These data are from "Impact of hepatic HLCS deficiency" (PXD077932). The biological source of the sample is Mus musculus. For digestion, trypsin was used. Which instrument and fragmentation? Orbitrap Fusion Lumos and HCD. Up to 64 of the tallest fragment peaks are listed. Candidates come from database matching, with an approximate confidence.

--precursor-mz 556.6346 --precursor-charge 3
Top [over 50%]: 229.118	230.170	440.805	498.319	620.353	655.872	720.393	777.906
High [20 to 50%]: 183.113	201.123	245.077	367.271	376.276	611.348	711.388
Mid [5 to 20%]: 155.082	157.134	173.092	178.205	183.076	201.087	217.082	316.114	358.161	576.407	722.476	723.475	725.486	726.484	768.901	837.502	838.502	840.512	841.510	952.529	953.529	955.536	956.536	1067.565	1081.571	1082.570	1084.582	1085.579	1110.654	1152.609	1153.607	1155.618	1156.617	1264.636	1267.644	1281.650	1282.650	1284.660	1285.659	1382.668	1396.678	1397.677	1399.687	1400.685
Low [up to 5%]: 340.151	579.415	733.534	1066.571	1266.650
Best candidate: LDEAEDDFK[+229.1629]K[+229.1629]
Chance of being right: 99%
PTMs: a TMT 6/10/11-plex tag on K9 and a TMT 6/10/11-plex tag on K10 | Molecular formula: C68[13C]8H120N14[15N]2O25 | Monoisotopic mass: 1666.8820 Da | Mass error: +0.0 ppm | Matched intensity: 67% | Backbone bonds with an ion: 9 of 9 | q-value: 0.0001 | Protein: DnaJ homolog subfamily C member 3 (Dnajc3, Q91YW3) | Residues: 121-130 | Taxon: Mus musculus | Measured neutral mass: 1666.882 Da | Stretches of unproven order: none
Peak annotations: 376.276 -> y1+ | 733.534 -> y2+ | 367.271 -> y2++ | 440.805 -> y3++ | 498.319 -> y4++ | 1110.654 -> y5+ | 620.353 -> y6++ | 655.872 -> y7++ | 720.393 -> y8++ | 777.906 -> y9++ | 229.118 -> b2+ | 358.161 -> b3+ | 611.348 -> y6-H2O++ | 711.388 -> y8-H2O++ | 768.901 -> y9-H2O++ | 340.151 -> b3-H2O+ | 201.123 -> a2+ | 173.092 -> internal EA-CO | 183.076 -> internal EA-H2O | 201.087 -> internal EA | 217.082 -> internal DE-CO | 245.077 -> internal DE | 316.114 -> internal DEA | 230.170 -> whole tag